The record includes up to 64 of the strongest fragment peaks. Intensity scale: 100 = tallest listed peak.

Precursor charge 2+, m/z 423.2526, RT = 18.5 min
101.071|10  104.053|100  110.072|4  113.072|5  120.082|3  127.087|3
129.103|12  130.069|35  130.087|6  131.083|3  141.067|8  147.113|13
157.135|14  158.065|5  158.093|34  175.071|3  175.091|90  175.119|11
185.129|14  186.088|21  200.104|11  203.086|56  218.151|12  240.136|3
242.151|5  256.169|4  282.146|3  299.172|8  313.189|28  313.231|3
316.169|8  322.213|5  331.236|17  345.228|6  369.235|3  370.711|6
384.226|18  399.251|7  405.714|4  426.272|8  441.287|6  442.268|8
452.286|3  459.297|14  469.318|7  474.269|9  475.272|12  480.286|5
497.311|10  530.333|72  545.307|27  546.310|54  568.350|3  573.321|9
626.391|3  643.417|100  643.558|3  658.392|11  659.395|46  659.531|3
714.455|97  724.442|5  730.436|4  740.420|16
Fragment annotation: 147.113 is y(1); 218.151 is y(2); 331.236 is y(3); 459.297 is y(4); 530.333 is y(5); 643.417 is y(6); 322.213 is y(6)++; 714.455 is y(7); 203.086 is b(2); 316.169 is b(3); 129.103 is y(1)-H2O; 130.087 is y(1)-NH3; 441.287 is y(4)-H2O; 442.268 is y(4)-NH3; 626.391 is y(6)-NH3; 175.091 is a(2); 157.135 is internal-AL-CO; 185.129 is internal-AL; 200.104 is internal-AQ; 242.151 is internal-QL; 256.169 is internal-ALA; 313.189 is internal-LAQ; 384.226 is internal-ALAQ; 426.272 is internal-LAQL; 101.071 is immonium Q; 104.053 is immonium M
Top candidate: MALAQLAK, 99%
Modifications: none | Molecular formula: C37H68N10O10S | Calculated monoisotopic mass: 844.4841 Da | Precursor error: +7.8 ppm | Share of listed intensity explained: 64% | Backbone bonds with an ion: 7 of 7 | Order not shown by the fragments: none

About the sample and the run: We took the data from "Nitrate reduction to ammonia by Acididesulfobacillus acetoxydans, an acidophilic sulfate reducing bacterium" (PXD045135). The sample comes from Acididesulfobacillus acetoxydans. Experimental condition: strain: DSM 29876; material: cells; medium: anoxic basal medium with glycerol and yeast extract; time: mid-exponential phase; treatment: nitrate as electron acceptor (20 mM nitrate). Cleaved with trypsin. The mass spectrometer used was Orbitrap Exploris 480, with HCD as the fragmentation method.